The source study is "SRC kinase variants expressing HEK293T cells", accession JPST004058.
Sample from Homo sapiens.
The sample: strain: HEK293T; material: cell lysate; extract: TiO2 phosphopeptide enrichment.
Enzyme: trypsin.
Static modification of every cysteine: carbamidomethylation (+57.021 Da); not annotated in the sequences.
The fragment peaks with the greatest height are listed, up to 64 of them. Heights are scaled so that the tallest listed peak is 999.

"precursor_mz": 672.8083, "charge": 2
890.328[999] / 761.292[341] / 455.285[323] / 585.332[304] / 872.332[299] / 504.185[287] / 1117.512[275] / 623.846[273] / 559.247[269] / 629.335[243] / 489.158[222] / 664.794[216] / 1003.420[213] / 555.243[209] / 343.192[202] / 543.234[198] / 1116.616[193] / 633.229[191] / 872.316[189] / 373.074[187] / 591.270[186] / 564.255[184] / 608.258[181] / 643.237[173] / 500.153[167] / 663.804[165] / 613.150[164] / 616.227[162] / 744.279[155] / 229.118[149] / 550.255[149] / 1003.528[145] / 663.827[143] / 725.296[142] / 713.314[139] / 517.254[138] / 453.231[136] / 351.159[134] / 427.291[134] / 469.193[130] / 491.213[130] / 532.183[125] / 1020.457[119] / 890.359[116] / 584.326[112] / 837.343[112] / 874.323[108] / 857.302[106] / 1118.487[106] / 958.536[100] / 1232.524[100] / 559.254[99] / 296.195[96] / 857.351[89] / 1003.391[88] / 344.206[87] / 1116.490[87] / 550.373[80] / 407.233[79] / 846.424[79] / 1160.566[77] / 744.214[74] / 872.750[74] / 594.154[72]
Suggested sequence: LDLLEQEY[+79.9663]NK
Est. probability: 0.99
Mods: phosphorylation on Y8
Theoretical neutral mass: 1343.6010 Da
Error: +0.8 ppm
Matched intensity: 29%
Bond coverage: 6 of 9
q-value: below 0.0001
Source protein: Centrosomal protein of 57 kDa (CEP57, Q86XR8)
Species: Homo sapiens
Precursor neutral mass: 1343.602 Da
Order not fixed by the main ion series: L1-D2, Y8-K10
What each peak is:
* 229.12 = b2
* 427.29 = a4
* 455.29 = b4
* 504.19 = y3
* 584.33 = b5
* 633.23 = y4
* 663.80 = precursor-H2O^2
* 761.29 = y5
* 872.32 = y6-H2O
* 890.33 = y6
* 1003.42 = y7
* 1116.49 = y8